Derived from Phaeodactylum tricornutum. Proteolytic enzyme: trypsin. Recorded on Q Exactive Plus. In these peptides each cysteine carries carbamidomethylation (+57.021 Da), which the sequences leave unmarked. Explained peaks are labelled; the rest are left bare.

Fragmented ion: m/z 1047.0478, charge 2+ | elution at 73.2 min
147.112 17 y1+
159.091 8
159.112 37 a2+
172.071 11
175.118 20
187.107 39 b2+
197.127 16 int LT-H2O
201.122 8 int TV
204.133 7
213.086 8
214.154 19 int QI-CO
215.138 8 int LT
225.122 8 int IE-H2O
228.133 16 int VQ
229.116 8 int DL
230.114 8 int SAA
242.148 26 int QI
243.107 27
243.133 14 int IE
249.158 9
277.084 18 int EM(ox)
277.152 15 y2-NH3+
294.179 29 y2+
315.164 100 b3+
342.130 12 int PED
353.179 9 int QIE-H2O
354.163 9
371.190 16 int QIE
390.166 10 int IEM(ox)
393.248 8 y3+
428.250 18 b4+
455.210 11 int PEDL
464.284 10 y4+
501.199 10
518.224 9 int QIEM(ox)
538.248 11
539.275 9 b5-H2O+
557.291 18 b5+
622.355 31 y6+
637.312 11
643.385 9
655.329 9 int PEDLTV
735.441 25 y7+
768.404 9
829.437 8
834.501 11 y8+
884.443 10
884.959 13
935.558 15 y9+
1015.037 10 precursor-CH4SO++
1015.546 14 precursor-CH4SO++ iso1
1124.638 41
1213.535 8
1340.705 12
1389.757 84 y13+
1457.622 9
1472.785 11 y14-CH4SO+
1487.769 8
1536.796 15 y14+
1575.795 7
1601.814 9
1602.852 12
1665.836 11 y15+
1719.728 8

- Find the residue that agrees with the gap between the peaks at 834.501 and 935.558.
  Gap 101.057: threonine (T), residue mass 101.048.

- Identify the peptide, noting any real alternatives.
  SVQIEM(ox)PEDLTVISAAVFK
Chance of being right: 0.99
Not ruled out: none found